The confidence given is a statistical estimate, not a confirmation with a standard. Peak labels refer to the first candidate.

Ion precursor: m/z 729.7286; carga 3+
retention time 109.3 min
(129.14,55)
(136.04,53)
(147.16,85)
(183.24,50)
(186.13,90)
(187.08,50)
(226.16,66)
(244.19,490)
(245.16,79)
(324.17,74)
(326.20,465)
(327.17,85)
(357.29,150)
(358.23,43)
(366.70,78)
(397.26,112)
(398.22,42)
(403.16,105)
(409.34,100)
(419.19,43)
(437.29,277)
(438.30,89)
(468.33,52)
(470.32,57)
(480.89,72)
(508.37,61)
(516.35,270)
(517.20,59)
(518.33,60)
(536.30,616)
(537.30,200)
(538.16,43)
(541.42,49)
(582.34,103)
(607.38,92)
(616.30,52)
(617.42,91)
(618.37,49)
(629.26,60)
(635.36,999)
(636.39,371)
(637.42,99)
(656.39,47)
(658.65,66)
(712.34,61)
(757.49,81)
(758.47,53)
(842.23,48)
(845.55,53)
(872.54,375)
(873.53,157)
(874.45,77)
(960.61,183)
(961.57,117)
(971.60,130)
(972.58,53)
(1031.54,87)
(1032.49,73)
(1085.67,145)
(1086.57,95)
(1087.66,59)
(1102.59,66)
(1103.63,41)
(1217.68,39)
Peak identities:
y1-H2O: 129.14
y1: 147.16
y2-H2O: 226.16
y2: 244.19
b3: 324.17
y3: 357.29
y3 iso1: 358.23
a4: 409.34
b4-H2O: 419.19
b4: 437.29
b4 iso1: 438.30
y4: 470.32
b9 2+: 480.89
b10 2+: 516.35
b5-H2O: 518.33
b5: 536.30
b5 iso1: 537.30
y5: 541.42
a6: 607.38
b6-H2O: 617.42
b6-H2O iso1: 618.37
b6: 635.36
b6 iso1: 636.39
y6: 656.39
b13 2+: 658.65
y7: 757.49
b8: 845.55
y8: 872.54
y8 iso1: 873.53
b9: 960.61
b9 iso1: 961.57
y9: 971.60
b10: 1031.54
y10: 1085.67
y10 iso1: 1086.57
b11: 1102.59
b11 iso1: 1103.63
Top candidate: (fo)-HTGLVVPLDAANVDTDAIIPK [favoured, 65%]; alternatively HT(fo)GLVVPLDAANVDTDAIIPK [outside chance, 20%]
Too few site-determining ions to place the modification firmly.

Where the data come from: Peptides were generated by digestion with trypsin. Fragmentation: HCD; instrument: Orbitrap Fusion. The fragment scans are low resolution (about ±0.5 m/z).